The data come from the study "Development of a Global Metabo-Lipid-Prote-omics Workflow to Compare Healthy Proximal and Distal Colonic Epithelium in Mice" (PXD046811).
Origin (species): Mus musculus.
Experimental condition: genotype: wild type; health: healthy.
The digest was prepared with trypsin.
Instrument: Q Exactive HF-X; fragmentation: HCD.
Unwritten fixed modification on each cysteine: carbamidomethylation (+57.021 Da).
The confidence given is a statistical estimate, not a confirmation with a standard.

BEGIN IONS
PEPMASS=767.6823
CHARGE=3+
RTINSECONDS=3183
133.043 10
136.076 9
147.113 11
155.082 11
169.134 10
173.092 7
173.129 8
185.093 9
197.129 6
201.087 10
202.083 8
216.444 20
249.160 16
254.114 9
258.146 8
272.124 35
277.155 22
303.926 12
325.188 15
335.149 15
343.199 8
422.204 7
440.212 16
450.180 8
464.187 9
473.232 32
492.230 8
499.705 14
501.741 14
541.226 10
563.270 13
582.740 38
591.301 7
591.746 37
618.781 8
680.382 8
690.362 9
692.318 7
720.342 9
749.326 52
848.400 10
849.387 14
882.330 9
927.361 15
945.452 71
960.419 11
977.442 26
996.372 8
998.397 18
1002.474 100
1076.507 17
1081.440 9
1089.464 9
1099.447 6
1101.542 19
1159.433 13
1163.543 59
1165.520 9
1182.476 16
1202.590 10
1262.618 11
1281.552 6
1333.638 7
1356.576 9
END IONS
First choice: DAEHNTVCATTVGPVGEASEEK [99%]
Mods: only the fixed ones
Calculated monoisotopic mass: 2300.0227 Da
Error: +1.0 ppm
Cleavages seen: 12 of 21
Protein: Protein SON (Son, Q9QX47)
Protein positions: 1573-1594
Ions assigned: {"y10+": 1002.474, "y9+": 945.452, "y7+": 749.326, "b11-H2O++": 591.746, "y9++": 473.232, "y11+": 1101.542, "b9+": 998.397, "b11-H2O+": 1182.476, "b8+": 927.361, "b9++": 499.705, "y10++": 501.741, "y5+": 563.270, "int. GP": 155.082, "y1+": 147.113, "C(cam) immonium": 133.043, "int. AE": 201.087, "int. PV-CO": 169.134, "y8+": 848.400, "y12+": 1202.590, "b10-H2O++": 541.226, "b8++": 464.187, "b13+": 1356.576, "b10-H2O+": 1081.440, "y2-H2O+": 258.146, "y4+": 492.230, "y6+": 692.318, "int. AT": 173.092, "b12-H2O+": 1281.552, "b10+": 1099.447, "int. PV": 197.129}